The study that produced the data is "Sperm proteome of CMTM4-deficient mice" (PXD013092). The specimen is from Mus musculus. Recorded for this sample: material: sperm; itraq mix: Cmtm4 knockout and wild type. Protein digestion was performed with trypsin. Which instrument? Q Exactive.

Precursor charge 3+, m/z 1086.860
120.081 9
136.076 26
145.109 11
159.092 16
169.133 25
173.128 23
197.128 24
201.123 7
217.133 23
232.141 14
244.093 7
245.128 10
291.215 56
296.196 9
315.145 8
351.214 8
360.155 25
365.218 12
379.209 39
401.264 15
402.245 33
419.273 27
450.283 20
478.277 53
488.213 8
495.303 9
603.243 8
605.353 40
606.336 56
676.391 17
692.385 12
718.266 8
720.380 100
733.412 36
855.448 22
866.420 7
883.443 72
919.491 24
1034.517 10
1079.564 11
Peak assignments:
| m/z | ion |
|---|---|
| 291.215 | y1 |
| 419.273 | y2 |
| 605.353 | y3 |
| 676.391 | y4 |
| 733.412 | y5 |
| 919.491 | y6 |
| 1034.517 | y7 |
| 232.141 | b1 |
| 379.209 | b2 |
| 478.277 | b3 |
| 606.336 | b4 |
| 720.380 | b5 |
| 883.443 | b6 |
| 1079.564 | b8 |
| 401.264 | y2-H2O |
| 402.245 | y2-NH3 |
| 866.420 | b6-NH3 |
| 351.214 | a2 |
| 450.283 | a3 |
| 692.385 | a5 |
| 855.448 | a6 |
| 169.133 | PV-CO internal |
| 173.128 | SI-CO internal |
| 197.128 | PV internal |
| 201.123 | SI internal |
| 217.133 | PF-CO internal |
| 244.093 | DQ internal |
| 245.128 | PF internal |
| 296.196 | PVV internal |
| 315.145 | WQ internal |
| 360.155 | DPF internal |
| 488.213 | PFDQ internal |
| 603.243 | PFDQD internal |
| 718.266 | PFDQDD internal |
| 120.081 | imm F |
| 136.076 | imm Y |
| 159.092 | imm W |
| 145.109 | whole tag |
Hits:
* (+144.10)-SFVQNYPVVSIEDPFDQDDWGAWQK(+144.10), probability 0.99
Molecular formula: C145[13C]6H212N34[15N]2O45; Monoisotopic mass: 3257.5549 Da; Matched intensity: 98%; Bond coverage: 14 of 24; Source protein: Alpha-enolase (Eno1, P17182); Position in protein: 282-306; Organism: Mus musculus; Precursor neutral mass: 3257.558 Da; Residues the ladder does not order: P7-V8, V9-D18